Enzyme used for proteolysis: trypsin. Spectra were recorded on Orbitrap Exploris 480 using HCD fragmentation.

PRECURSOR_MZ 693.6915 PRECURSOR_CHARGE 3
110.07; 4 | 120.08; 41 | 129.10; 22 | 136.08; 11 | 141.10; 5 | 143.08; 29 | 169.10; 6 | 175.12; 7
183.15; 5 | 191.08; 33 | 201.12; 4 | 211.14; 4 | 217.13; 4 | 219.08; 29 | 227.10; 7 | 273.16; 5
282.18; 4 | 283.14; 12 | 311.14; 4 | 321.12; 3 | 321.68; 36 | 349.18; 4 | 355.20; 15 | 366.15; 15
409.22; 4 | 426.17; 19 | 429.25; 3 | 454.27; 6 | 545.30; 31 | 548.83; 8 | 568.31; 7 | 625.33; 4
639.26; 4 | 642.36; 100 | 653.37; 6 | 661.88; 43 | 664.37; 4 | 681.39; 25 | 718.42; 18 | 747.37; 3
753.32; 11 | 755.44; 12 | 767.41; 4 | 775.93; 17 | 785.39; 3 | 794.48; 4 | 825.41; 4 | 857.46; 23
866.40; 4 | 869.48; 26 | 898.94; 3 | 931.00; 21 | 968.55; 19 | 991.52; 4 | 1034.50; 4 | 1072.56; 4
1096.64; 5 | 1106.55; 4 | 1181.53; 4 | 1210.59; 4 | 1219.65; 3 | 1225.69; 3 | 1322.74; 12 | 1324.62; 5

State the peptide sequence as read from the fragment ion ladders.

The neutral mass of the precursor (m/z 693.6915, 3+) is 2078.053 Da.

Take water plus a proton (19.018) as the start and read the y series from the C-terminus:
y1 175.12: +156.10 = R
y3 349.18: +174.06 = a gap (could be A + C, or S + S, in either order)
y5 545.30: +196.12 = a gap (could be P + V, in either order)
y6 642.36: +97.06 = P
y7 755.44: +113.08 = L/I
y8 869.48: +114.04 = N
y9 968.55: +99.07 = V
y10 1096.64: +128.09 = K
y11 1225.69: +129.05 = E
y12 1322.74: +97.05 = P
Going from the last y ion to the whole peptide (MH+): 756.32 = an unresolved gap

b series, N-terminal end first, starting from the mass of a proton (1.007):
b2 219.08: +218.07 = a gap (could be A + M(+15.99), or M + S, in either order)
b3 366.15: +147.07 = F
b 1210.59: +844.44 = an unresolved gap
b 1324.62: +114.03 = N

Between the cleavages of b 366.15 and y 1322.74, by the precursor mass: 391.18 = an unresolved gap

Combined: <gap 218.07>F<gap 391.18>PEKVNLP<gap 196.12><gap 174.06>R. These steps give only the mass of each gap. Leu and Ile weigh the same, so both are written L.

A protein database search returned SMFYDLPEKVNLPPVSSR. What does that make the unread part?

Gap 218.07 -> SM (218.073)
Gap 391.18 -> YDL (391.174)
Gap 196.12 -> PV (196.121)
Gap 174.06 -> SS (174.064)
Its calculated mass is 2078.051 Da, and the precursor gives 2078.053.

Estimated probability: 99%
Fragment matches: y6 (642.36), y12^2+ (661.88), F immonium (120.08), y6^2+ (321.68), a2 (191.08), y5 (545.30), b2 (219.08), y8 (869.48), PEKVNL internal (681.39), y15^2+ (857.46), y16^2+ (931.00), FYD internal (426.17), y9 (968.55), y13^2+ (718.42), y14^2+ (775.93), PEK internal (355.20), b3 (366.15), y7 (755.44), FY-CO internal (283.14), y12 (1322.74), Y immonium (136.08), y10^2+ (548.83), y1 (175.12), PE internal (227.10), PEKVN internal (568.31), PEKV internal (454.27), LP-CO internal (183.15), b11 (1324.62), y10 (1096.64), y5^2+ (273.16), y3 (349.18), LP internal (211.14), FY internal (311.14), b10 (1210.59), y6-NH3 (625.33), y14-NH3^2+ (767.41), y11 (1225.69)